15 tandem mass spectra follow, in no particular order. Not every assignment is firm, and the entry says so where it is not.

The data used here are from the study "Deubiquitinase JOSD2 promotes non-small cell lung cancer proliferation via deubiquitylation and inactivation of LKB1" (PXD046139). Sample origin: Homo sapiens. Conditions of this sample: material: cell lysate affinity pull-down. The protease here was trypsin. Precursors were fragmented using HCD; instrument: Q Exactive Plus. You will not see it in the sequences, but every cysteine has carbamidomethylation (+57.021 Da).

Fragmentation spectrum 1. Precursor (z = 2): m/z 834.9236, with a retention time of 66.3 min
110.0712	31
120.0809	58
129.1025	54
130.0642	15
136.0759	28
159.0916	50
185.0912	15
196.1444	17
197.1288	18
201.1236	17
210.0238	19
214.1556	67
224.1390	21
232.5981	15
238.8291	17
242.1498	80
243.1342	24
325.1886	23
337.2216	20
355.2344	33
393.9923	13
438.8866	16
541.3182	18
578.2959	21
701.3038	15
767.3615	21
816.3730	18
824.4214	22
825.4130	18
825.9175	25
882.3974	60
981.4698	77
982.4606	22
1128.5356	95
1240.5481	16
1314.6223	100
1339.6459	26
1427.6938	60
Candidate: QIIWFVDDTNVYR
Estimated probability: 0.99
Calculated monoisotopic mass: 1667.8308 Da; Backbone bonds with an ion: 6 of 12; Protein match: Pre-mRNA-processing-splicing factor 8 (PRPF8, Q6P2Q9); Location: 1775-1787; Organism: Homo sapiens; Cleavage: one end was not made by the enzyme
Identified fragments: immonium F at 120.0809; immonium Y at 136.0759; immonium W at 159.0916; a(2) at 214.1556; b(2)-H2O at 224.1390; b(2) at 242.1498; b(3)-H2O at 337.2216; b(3) at 355.2344; b(4) at 541.3182; y(6) at 767.3615; prec-H2O 2+ at 825.9175; y(7) at 882.3974; y(8) at 981.4698; y(9) at 1128.5356; y(10) at 1314.6223; y(11) at 1427.6938

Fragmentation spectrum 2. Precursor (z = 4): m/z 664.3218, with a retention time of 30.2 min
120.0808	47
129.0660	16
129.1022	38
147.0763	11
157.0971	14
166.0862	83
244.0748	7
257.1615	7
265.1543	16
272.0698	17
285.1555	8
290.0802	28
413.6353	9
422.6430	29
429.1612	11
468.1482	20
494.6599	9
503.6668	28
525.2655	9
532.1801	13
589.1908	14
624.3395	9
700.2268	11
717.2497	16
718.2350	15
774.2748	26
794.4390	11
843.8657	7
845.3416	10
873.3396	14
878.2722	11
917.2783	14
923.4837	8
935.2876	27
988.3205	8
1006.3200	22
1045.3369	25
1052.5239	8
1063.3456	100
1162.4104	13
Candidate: no reliable match

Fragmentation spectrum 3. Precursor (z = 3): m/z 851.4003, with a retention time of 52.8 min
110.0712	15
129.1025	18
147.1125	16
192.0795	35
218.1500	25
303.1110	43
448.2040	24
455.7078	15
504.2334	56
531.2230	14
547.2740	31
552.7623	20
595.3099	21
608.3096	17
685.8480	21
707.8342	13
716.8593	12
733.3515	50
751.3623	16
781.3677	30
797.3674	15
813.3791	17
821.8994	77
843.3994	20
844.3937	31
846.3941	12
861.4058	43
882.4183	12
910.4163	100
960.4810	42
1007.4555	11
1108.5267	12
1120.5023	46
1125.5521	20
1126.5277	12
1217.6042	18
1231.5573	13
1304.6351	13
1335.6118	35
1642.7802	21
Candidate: (carb)-MQLDLHEPPLSQCVQWVDDAK
Estimated probability: 0.55
Identified fragments: immonium H at 110.0712; y(1)-H2O at 129.1025; y(1) at 147.1125; y(2) at 218.1500; b(2) at 303.1110; y(4) at 448.2040; b(7) 2+ at 455.7078; b(8) 2+ at 504.2334; b(4) at 531.2230; y(5) at 547.2740; b(9) 2+ at 552.7623; b(12)-H2O 2+ at 707.8342; b(12) 2+ at 716.8593; y(6) at 733.3515; b(6) at 781.3677; y(14)-NH3 2+ at 813.3791; y(14) 2+ at 821.8994; y(7)-H2O at 843.3994; y(7)-NH3 at 844.3937; b(14) 2+ at 846.3941; y(7) at 861.4058; a(7) at 882.4183; b(7) at 910.4163; y(8) at 960.4810; b(8) at 1007.4555; y(9) at 1120.5023; y(19) 2+ at 1125.5521; b(10) at 1217.6042; y(10)-NH3 at 1231.5573; b(11) at 1304.6351; y(11) at 1335.6118; y(14) at 1642.7802

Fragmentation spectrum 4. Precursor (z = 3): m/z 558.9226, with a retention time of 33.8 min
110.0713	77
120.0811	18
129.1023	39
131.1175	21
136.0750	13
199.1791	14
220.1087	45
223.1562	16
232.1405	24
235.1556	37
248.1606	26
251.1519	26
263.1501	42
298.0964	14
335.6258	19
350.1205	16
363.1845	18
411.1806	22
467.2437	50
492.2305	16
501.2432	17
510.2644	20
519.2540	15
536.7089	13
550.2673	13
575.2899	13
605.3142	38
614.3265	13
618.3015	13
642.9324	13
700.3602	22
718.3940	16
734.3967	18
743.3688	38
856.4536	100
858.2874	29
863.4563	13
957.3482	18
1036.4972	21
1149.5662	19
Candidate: DCHCLGDVLIEN(deam)TK
Estimated probability: 0.98
Calculated monoisotopic mass: 1673.7389 Da; Backbone bonds with an ion: 7 of 13; Protein match: Cell division cycle-associated protein 2 (CDCA2, Q69YH5); Location: 789-802; Organism: Homo sapiens
Identified fragments: immonium H at 110.0713; y(1)-H2O at 129.1023; y(2) at 248.1606; y(3) at 363.1845; internal HCL at 411.1806; y(4) at 492.2305; y(5) at 605.3142; y(12) 2+ at 700.3602; y(6) at 718.3940; b(7) at 858.2874; b(8) at 957.3482

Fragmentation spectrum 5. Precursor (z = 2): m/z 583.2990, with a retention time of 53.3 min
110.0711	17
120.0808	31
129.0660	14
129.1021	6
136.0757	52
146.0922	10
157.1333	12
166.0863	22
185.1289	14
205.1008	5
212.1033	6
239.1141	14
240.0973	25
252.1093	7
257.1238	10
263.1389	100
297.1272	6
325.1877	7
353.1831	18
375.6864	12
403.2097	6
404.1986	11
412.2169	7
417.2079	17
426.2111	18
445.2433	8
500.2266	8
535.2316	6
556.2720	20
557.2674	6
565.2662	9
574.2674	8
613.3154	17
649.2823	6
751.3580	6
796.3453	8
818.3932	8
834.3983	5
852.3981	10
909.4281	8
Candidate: ALYPSSVGQPF
Estimated probability: 0.99
Calculated monoisotopic mass: 1164.5815 Da; Backbone bonds with an ion: 5 of 10; Protein match: Unconventional myosin-Ib (MYO1B, O43795); Location: 953-963; Organism: Homo sapiens; Cleavage: one end was not made by the enzyme
Identified fragments: immonium F at 120.0808; immonium Y at 136.0757; a(2) at 157.1333; y(1) at 166.0863; b(2) at 185.1289; y(2) at 263.1389; b(4) at 445.2433; internal PSSVGQ at 556.2720; y(8) at 818.3932

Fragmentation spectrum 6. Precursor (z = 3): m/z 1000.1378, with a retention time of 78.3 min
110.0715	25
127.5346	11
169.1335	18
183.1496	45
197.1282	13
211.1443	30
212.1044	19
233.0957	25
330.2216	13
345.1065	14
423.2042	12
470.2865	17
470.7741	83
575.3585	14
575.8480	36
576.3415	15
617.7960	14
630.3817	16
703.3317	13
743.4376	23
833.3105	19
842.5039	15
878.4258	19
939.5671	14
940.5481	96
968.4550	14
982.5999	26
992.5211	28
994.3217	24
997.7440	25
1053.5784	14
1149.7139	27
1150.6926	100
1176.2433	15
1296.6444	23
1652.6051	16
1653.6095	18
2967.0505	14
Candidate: TMLEDLGMDDEGDDDPVPLPNVN(deam)AAILK
Estimated probability: 0.50
Identified fragments: internal PV-CO at 169.1335; internal PL-CO at 183.1496; internal PV at 197.1282; internal PL at 211.1443; internal PN at 212.1044; b(2) at 233.0957; y(9) 2+ at 470.7741; y(11) 2+ at 575.8480; y(6) at 630.3817; b(6) at 703.3317; y(9) at 940.5481; y(11) at 1150.6926; b(15) at 1652.6051; b(15) iso1 at 1653.6095

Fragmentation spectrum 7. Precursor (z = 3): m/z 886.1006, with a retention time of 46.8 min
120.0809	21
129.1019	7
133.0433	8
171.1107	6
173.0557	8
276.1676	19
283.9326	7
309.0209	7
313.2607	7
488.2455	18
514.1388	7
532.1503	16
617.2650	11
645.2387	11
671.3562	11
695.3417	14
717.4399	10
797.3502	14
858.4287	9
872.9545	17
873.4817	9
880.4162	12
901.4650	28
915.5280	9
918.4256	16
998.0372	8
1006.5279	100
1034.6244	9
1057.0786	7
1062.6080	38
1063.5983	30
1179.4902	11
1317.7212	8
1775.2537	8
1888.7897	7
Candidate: GDEDDIPLGPQSN(deam)VSLLDQHQHLK
Estimated probability: 0.75
Alternative assignments: GDEDDIPLGPQ(deam)SNVSLLDQHQHLK - 0.10
Protein match: Probable ATP-dependent RNA helicase DDX41 (DDX41, Q9UJV9); Location: 72-95; Organism: Homo sapiens
Identified fragments under the best match: y(1)-H2O at 129.1019; b(2) at 173.0557; b(5)-H2O at 514.1388; b(5) at 532.1503; b(6) at 645.2387; y(15) 2+ at 872.9545; prec-NH3 3+ at 880.4162; y(16) 2+ at 901.4650; y(18)-NH3 2+ at 998.0372; y(18) 2+ at 1006.5279; y(11) at 1317.7212

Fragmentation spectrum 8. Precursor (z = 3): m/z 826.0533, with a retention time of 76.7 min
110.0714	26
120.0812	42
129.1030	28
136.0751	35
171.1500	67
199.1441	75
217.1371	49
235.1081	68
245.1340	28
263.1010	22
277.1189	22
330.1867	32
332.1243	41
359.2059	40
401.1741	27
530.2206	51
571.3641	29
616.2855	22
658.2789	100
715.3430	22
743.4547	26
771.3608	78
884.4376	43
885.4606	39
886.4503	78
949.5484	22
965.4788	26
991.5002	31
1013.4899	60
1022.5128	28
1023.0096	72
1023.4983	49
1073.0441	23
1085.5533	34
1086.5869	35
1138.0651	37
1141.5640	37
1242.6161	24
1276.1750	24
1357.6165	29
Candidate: DFSALESQLQDTQELLQEEN(-nh3)R
Estimated probability: 0.70
Identified fragments: immonium F at 120.0812; a(2) at 235.1081; b(2) at 263.1010; b(3)-H2O at 332.1243; y(3) at 401.1741; y(4) at 530.2206; y(5) at 658.2789; y(6) at 771.3608; y(7) at 884.4376; y(8) at 1013.4899; y(9) at 1141.5640; y(10) at 1242.6161; y(11) at 1357.6165

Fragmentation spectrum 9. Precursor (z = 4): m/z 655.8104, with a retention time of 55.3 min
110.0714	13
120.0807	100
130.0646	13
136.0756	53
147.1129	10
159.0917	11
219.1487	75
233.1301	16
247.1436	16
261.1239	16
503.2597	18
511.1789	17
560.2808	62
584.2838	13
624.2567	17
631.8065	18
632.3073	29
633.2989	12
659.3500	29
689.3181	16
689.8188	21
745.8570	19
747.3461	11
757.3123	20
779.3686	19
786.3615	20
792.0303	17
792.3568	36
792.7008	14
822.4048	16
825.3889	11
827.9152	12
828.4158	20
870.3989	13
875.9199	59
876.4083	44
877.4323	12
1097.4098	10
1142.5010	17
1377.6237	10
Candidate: FVEEDHIPYIN(deam)AFQHFPEQMK
Estimated probability: 0.90
Calculated monoisotopic mass: 2619.2104 Da; Backbone bonds with an ion: 9 of 20; Protein match: TATA box-binding protein-associated factor RNA polymerase I subunit B (TAF1B, Q53T94); Location: 237-257; Organism: Homo sapiens
Identified fragments: immonium H at 110.0714; immonium F at 120.0807; immonium Y at 136.0756; y(1) at 147.1129; a(2) at 219.1487; b(2) at 247.1436; y(2)-NH3 at 261.1239; internal EEDH at 511.1789; y(14) 3+ at 584.2838; y(10) 2+ at 631.8065; y(5) at 632.3073; y(11) 2+ at 689.3181; y(11) 2+ iso1 at 689.8188; y(12) 2+ at 745.8570; b(6) at 757.3123; y(6) at 779.3686; y(19) 3+ at 792.0303; b(7) at 870.3989; y(14) 2+ at 875.9199; y(11) at 1377.6237

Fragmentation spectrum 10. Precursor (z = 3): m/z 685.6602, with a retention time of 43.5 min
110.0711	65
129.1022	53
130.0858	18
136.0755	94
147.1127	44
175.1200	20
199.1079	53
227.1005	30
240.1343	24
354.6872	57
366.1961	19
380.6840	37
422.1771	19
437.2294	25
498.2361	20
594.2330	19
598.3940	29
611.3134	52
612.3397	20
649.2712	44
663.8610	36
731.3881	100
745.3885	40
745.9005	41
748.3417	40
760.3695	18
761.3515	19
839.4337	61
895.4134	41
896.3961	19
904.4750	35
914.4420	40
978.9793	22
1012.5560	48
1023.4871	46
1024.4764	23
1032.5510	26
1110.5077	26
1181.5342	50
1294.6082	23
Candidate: PEGPELHLASQFVNEACR as its M+1 isotope
Estimated probability: 0.90
Calculated monoisotopic mass: 2052.9687 Da; Backbone bonds with an ion: 10 of 17; Protein match: Endonuclease 8-like 1 (NEIL1, Q96FI4); Location: 2-19; Organism: Homo sapiens
Identified fragments: immonium H at 110.0711; y(1) at 175.1200; a(2) at 199.1079; b(2) at 227.1005; b(7) 2+ at 380.6840; b(8) 2+ at 437.2294; y(5) at 649.2712; y(6) at 748.3417; b(7) at 760.3695; y(7) at 895.4134; y(16) 2+ at 914.4420; y(17) 2+ at 978.9793; y(8) at 1023.4871; y(9) at 1110.5077; y(10) at 1181.5342; y(11) at 1294.6082

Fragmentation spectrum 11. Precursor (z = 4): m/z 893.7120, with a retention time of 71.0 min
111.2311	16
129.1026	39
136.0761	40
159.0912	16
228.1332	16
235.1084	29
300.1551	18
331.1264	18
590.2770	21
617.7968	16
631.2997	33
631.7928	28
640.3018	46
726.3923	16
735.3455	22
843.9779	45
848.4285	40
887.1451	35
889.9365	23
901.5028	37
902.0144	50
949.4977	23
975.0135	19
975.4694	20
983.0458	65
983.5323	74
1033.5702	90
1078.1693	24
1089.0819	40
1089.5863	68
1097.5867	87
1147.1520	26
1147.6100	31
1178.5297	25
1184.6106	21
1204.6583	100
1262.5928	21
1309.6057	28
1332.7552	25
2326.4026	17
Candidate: IASHYYITNDTVQTYN(deam)QLLKPTLSEIELFR
Estimated probability: 0.75
Alternative assignments: IASHYYITNDTVQTYNQ(deam)LLKPTLSEIELFR - 0.15
Protein match: U5 small nuclear ribonucleoprotein 200 kDa helicase (SNRNP200, O75643); Location: 987-1016; Organism: Homo sapiens
Identified fragments under the best match: immonium Y at 136.0761; internal VQ at 228.1332; internal TND at 331.1264; b(11)-H2O 2+ at 631.2997; b(11)-NH3 2+ at 631.7928; b(11) 2+ at 640.3018; b(6) at 735.3455; y(14) 2+ at 843.9779; b(7) at 848.4285; y(15) 2+ at 901.5028; y(16) 2+ at 983.0458; y(17) 2+ at 1033.5702; y(18)-NH3 2+ at 1089.0819; y(9)-H2O at 1089.5863; y(18) 2+ at 1097.5867; b(10) at 1178.5297; b(20) 2+ at 1184.6106; y(10) at 1204.6583; b(11)-NH3 at 1262.5928; y(11) at 1332.7552

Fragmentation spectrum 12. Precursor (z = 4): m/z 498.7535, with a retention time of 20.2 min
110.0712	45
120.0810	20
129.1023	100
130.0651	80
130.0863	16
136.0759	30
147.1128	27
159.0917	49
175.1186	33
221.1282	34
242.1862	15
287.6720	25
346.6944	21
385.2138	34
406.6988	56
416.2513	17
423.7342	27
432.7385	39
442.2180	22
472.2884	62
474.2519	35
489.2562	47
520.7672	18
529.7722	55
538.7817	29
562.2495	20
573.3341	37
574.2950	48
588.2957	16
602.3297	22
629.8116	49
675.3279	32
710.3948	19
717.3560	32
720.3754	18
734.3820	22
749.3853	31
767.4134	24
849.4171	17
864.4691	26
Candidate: KLSSWDQAET(-h2o)PGHTPSLR
Estimated probability: 0.85
Calculated monoisotopic mass: 1990.9861 Da; Backbone bonds with an ion: 13 of 17; Protein match: Splicing factor 3B subunit 1 (SF3B1, O75533); Location: 214-231; Organism: Homo sapiens
Identified fragments: immonium H at 110.0712; immonium W at 159.0917; y(1) at 175.1186; b(2) at 242.1862; y(6)-H2O 2+ at 346.6944; b(4) at 416.2513; y(8)-H2O 2+ at 423.7342; y(8) 2+ at 432.7385; y(4) at 472.2884; y(9) 2+ at 474.2519; y(10)-H2O 2+ at 529.7722; y(10) 2+ at 538.7817; y(5) at 573.3341; y(11) 2+ at 574.2950; b(5) at 602.3297; y(12)-NH3 2+ at 629.8116; y(6) at 710.3948; b(6) at 717.3560; y(7) at 767.4134; y(8) at 864.4691

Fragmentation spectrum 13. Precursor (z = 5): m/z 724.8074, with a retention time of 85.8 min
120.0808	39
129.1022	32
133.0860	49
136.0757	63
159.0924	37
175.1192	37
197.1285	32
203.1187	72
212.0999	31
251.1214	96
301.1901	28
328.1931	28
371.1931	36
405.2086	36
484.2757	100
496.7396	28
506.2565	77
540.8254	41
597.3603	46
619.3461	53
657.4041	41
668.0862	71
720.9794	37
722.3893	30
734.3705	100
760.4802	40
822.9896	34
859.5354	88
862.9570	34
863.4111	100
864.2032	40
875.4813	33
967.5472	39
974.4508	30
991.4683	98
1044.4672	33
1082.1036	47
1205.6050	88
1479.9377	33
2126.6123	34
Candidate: FMPVSSLIVGVDLVPIKPLPNVVTLQQ(deam)DITTER
Estimated probability: 0.90
Calculated monoisotopic mass: 3618.9947 Da; Backbone bonds with an ion: 10 of 32; Protein match: pre-rRNA 2'-O-ribose RNA methyltransferase FTSJ3 (FTSJ3, Q8IY81); Location: 65-97; Organism: Homo sapiens
Identified fragments: immonium F at 120.0808; y(1) at 175.1192; internal PV at 197.1285; a(2) at 251.1214; internal LQQ(deam) at 371.1931; y(3) at 405.2086; internal PVSSL at 484.2757; y(4) at 506.2565; internal PVSSLI at 597.3603; y(5) at 619.3461; y(6) at 734.3705; y(7) at 863.4111; b(8) at 875.4813; y(8)-NH3 at 974.4508; y(8) at 991.4683; y(19) 2+ at 1082.1036; y(10) at 1205.6050

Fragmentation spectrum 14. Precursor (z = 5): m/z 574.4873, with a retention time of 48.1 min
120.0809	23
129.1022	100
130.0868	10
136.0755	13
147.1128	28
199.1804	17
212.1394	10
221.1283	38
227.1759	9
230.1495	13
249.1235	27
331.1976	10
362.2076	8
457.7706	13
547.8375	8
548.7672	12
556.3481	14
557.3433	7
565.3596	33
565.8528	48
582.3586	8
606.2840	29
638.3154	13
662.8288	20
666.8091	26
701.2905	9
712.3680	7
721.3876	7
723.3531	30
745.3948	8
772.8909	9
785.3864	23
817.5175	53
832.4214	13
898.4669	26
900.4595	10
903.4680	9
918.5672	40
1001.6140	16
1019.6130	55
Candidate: M(ox)HEQQFAHPPLLVLN(deam)SFGPHGMHVK
Estimated probability: 0.80
Identified fragments: immonium F at 120.0809; y(1)-H2O at 129.1022; y(1)-NH3 at 130.0868; y(1) at 147.1128; y(10) 2+ at 548.7672; y(11) 2+ at 606.2840; y(12) 2+ at 662.8288; b(11) 2+ at 666.8091; y(13) 2+ at 712.3680; b(12) 2+ at 723.3531; b(13) 2+ at 772.8909

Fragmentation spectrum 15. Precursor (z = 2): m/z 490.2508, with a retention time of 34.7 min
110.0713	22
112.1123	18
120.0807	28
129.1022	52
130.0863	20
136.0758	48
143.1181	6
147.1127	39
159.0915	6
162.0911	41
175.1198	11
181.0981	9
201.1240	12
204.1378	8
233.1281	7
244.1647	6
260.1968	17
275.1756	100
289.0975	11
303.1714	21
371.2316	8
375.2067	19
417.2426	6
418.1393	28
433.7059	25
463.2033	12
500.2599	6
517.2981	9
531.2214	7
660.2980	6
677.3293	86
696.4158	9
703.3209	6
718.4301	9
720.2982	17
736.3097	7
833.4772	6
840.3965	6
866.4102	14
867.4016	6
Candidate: (+26)-LYCQELK
Estimated probability: 0.70
Identified fragments: a(1) at 112.1123; y(1)-H2O at 129.1022; y(1)-NH3 at 130.0863; immonium Y at 136.0758; y(1) at 147.1127; y(2) at 260.1968; a(2) at 275.1756; internal CQ at 289.0975; b(2) at 303.1714; y(3)-H2O at 371.2316; internal CQE at 418.1393; b(3) at 463.2033; y(4) at 517.2981; internal CQEL at 531.2214; y(5)-NH3 at 660.2980; y(5) at 677.3293; b(5) at 720.2982; y(6) at 840.3965